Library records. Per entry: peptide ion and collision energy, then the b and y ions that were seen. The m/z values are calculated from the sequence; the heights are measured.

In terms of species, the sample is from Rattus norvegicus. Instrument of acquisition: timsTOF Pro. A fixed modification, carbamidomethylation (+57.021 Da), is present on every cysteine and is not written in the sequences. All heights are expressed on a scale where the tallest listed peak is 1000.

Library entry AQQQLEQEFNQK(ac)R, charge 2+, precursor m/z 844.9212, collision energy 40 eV
- 328.1616 = 430 "b_3"
- 345.2245 = 872 "y_2"
- 456.2201 = 779 "b_4"
- 473.2831 = 651 "y_3"
- 569.3042 = 465 "b_5"
- 587.3260 = 756 "y_4"
- 698.3468 = 1000 "b_6"
- 734.3944 = 686 "y_5"
- 826.4053 = 977 "b_7"
- 863.4370 = 604 "y_6"
- 955.4479 = 407 "b_8"
- 991.4955 = 791 "y_7"
- 1102.5164 = 698 "b_9"
- 1120.5382 = 314 "y_8"
- 1233.6222 = 640 "y_9"
- 1361.6808 = 477 "y_10"

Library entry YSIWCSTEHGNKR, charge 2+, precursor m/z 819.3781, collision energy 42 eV
- 474.2783 = 691 "y_4"
- 550.2660 = 629 "b_4"
- 611.3372 = 649 "y_5"
- 710.2966 = 113 "b_5"
- 740.3798 = 227 "y_6"
- 928.4595 = 1000 "y_8"
- 1088.4901 = 763 "y_9"

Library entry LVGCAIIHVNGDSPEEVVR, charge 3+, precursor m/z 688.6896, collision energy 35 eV
- 213.1598 = 461 "b_2"
- 502.2984 = 667 "y_4"
- 669.3259 = 308 "y_12²⁺"
- 717.3639 = 820 "b_14²⁺"
- 725.8679 = 179 "y_13²⁺"
- 727.4171 = 239 "b_7"
- 728.3937 = 316 "y_6"
- 782.4099 = 632 "y_14²⁺"
- 815.4258 = 735 "y_7"
- 817.9285 = 581 "y_15²⁺"
- 864.4760 = 444 "b_8"
- 897.9438 = 479 "y_16²⁺"
- 926.4545 = 1000 "y_17²⁺"
- 975.9887 = 419 "y_18²⁺"
- 987.4742 = 615 "y_9"
- 1101.5171 = 649 "y_10"
- 1200.5854 = 214 "y_11"
- 1337.6444 = 547 "y_12"
- 1450.7285 = 436 "y_13"

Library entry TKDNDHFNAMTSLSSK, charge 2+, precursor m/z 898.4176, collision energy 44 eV
- 622.3406 = 864 "y_6"
- 753.3811 = 778 "y_7"
- 824.4182 = 679 "y_8"
- 938.4612 = 469 "y_9"
- 1085.5295 = 1000 "y_10"
- 1174.4946 = 629 "b_10"
- 1222.5885 = 617 "y_11"

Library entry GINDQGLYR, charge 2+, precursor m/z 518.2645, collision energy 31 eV
- 285.1557 = 500 "b_3"
- 338.1823 = 333 "y_2"
- 451.2664 = 326 "y_3"
- 508.2878 = 583 "y_4"
- 528.2413 = 720 "b_5"
- 636.3464 = 1000 "y_5"
- 751.3734 = 333 "y_6"
- 865.4163 = 811 "y_7"

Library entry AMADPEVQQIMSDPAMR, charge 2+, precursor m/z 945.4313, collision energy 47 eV
- 203.0849 = 578 "b_2"
- 274.1220 = 73 "b_3"
- 306.1594 = 239 "y_2"
- 377.1966 = 38 "y_3"
- 389.1489 = 377 "b_4"
- 474.2493 = 1000 "y_4"
- 486.2017 = 291 "b_5"
- 589.2762 = 232 "y_5"
- 615.2443 = 325 "b_6"
- 676.3083 = 630 "y_6"
- 714.3127 = 837 "b_7"
- 807.3488 = 889 "y_7"
- 842.3713 = 436 "b_8"
- 920.4329 = 426 "y_8"
- 970.4299 = 170 "b_9"
- 1048.4915 = 665 "y_9"
- 1083.5139 = 419 "b_10"
- 1176.5500 = 481 "y_10"
- 1214.5544 = 35 "b_11"
- 1275.6184 = 256 "y_11"
- 1301.5864 = 190 "b_12"
- 1404.6610 = 204 "y_12"
- 1416.6134 = 35 "b_13"
- 1501.7137 = 100 "y_13"
- 1616.7407 = 221 "y_14"

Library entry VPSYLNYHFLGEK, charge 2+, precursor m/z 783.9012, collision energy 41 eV
- 333.1768 = 451 "y_3"
- 446.2609 = 484 "y_4"
- 593.3293 = 361 "y_5"
- 674.3508 = 492 "b_6"
- 730.3882 = 500 "y_6"
- 837.4141 = 262 "b_7"
- 893.4516 = 508 "y_7"
- 974.4730 = 254 "b_8"
- 1007.4945 = 1000 "y_8"
- 1120.5786 = 148 "y_9"
- 1121.5415 = 443 "b_9"
- 1370.6740 = 418 "y_11"

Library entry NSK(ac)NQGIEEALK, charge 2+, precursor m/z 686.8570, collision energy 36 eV
- 260.1969 = 417 "y_2"
- 331.2340 = 247 "y_3"
- 372.1878 = 408 "b_3"
- 460.2766 = 516 "y_4"
- 486.2307 = 273 "b_4"
- 589.3192 = 372 "y_5"
- 614.2892 = 448 "b_5"
- 671.3107 = 166 "b_6"
- 702.4033 = 323 "y_6"
- 759.4247 = 1000 "y_7"
- 784.3948 = 318 "b_7"
- 887.4833 = 188 "y_8"
- 913.4374 = 188 "b_8"
- 1001.5262 = 327 "y_9"
- 1042.4800 = 121 "b_9"
- 1171.6317 = 148 "y_10"

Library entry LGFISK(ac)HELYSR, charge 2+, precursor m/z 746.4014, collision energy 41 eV
- 262.1510 = 481 "y_2"
- 318.1812 = 526 "b_3"
- 425.2143 = 891 "y_3"
- 431.2653 = 494 "b_4"
- 538.2984 = 711 "y_4"
- 667.3409 = 622 "y_5"
- 688.4028 = 481 "b_6"
- 804.3999 = 942 "y_6"
- 954.5043 = 423 "b_8"
- 974.5054 = 551 "y_7"
- 1061.5375 = 1000 "y_8"
- 1067.5884 = 506 "b_9"
- 1174.6215 = 295 "y_9"
- 1230.6517 = 135 "b_10"
- 1317.6837 = 359 "b_11"

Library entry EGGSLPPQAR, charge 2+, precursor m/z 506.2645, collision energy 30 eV
- 331.1248 = 618 "b_4"
- 444.2089 = 162 "b_5"
- 471.2674 = 279 "y_4"
- 568.3202 = 522 "y_5"
- 681.4042 = 257 "y_6"
- 768.4363 = 1000 "y_7"
- 825.4577 = 279 "y_8"
- 882.4792 = 162 "y_9"

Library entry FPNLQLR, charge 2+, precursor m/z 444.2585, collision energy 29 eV
- 288.2030 = 368 "y_2"
- 416.2616 = 291 "y_3"
- 529.3456 = 533 "y_4"
- 643.3886 = 1000 "y_5"
- 740.4413 = 945 "y_6"

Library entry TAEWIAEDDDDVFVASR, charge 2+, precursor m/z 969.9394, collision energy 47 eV
- 302.1347 = 1000 "b_3"
- 333.1881 = 387 "y_3"
- 432.2565 = 411 "y_4"
- 488.2140 = 458 "b_4"
- 672.3351 = 262 "b_6"
- 1023.4742 = 232 "y_9"
- 1138.5011 = 333 "y_10"
- 1267.5437 = 369 "y_11"
- 1338.5808 = 518 "y_12"
- 1360.5540 = 220 "b_12"

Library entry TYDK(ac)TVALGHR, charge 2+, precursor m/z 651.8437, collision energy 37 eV
- 265.1183 = 381 "b_2"
- 312.1779 = 371 "y_2"
- 369.1993 = 325 "y_3"
- 380.1452 = 406 "b_3"
- 482.2834 = 508 "y_4"
- 550.2507 = 228 "b_4"
- 553.3205 = 1000 "y_5"
- 651.2985 = 355 "b_5"
- 652.3889 = 376 "y_6"
- 750.3668 = 107 "b_6"
- 753.4366 = 746 "y_7"
- 821.4040 = 61 "b_7"
- 923.5421 = 325 "y_8"
- 934.4880 = 107 "b_8"
- 1038.5691 = 416 "y_9"
- 1201.6324 = 132 "y_10"

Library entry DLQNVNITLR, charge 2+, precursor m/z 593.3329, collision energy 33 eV
- 229.1183 = 121 "b_2"
- 288.2030 = 340 "y_2"
- 357.1768 = 141 "b_3"
- 389.2507 = 347 "y_3"
- 471.2198 = 160 "b_4"
- 502.3347 = 292 "y_4"
- 570.2882 = 115 "b_5"
- 616.3777 = 845 "y_5"
- 684.3311 = 46 "b_6"
- 715.4461 = 476 "y_6"
- 797.4152 = 103 "b_7"
- 829.4890 = 1000 "y_7"
- 898.4629 = 41 "b_8"
- 957.5476 = 438 "y_8"
- 1011.5469 = 75 "b_9"